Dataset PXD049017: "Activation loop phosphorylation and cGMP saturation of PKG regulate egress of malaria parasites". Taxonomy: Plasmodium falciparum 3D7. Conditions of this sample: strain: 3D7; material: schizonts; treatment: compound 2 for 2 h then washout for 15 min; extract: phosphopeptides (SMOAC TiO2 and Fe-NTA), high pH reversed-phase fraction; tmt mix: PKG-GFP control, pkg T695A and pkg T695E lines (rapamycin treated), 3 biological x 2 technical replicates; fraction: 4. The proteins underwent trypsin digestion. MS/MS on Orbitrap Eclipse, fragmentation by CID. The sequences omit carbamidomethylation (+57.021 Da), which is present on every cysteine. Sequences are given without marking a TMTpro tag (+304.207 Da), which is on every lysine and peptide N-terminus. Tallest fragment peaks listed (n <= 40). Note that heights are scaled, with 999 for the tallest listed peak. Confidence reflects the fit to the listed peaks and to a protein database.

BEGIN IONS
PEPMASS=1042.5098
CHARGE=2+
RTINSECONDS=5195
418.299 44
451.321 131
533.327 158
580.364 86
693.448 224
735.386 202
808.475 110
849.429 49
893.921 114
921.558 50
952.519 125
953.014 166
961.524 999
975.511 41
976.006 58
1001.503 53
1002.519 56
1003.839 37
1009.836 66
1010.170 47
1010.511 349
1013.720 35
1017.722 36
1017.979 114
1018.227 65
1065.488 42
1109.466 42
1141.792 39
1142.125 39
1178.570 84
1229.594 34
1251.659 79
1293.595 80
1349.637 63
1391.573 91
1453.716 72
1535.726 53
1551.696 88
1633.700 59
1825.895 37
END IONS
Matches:
- IDSDNM[Oxidation]S[Phospho]IDIEK: 0.99
PTMs: oxidation on M6 and phosphorylation on S7
Formula: C72[13C]14H145N16[15N]4O34PS
Explained intensity: 49%
Bonds covered: 9 of 11
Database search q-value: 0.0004
Source protein: Uncharacterized protein (PF3D7_0918700, Q8I2W6)
Species: Plasmodium falciparum
Order not shown by the fragments: S3-D4, M6-S7
Interpreted peaks:
451.321  y1
580.364  y2
693.448  y3
808.475  y4
921.558  y5
1349.637  y8
1551.696  y10
418.299  b1
533.327  b2
735.386  b4
849.429  b5
1391.573  b9
1633.700  b11
1251.659  y8-H3PO4
1453.716  y10-H3PO4
1065.488  b7-H3PO4
1178.570  b8-H3PO4
1293.595  b9-H3PO4
1535.726  b11-H3PO4
1010.511  precursor-CH4SO++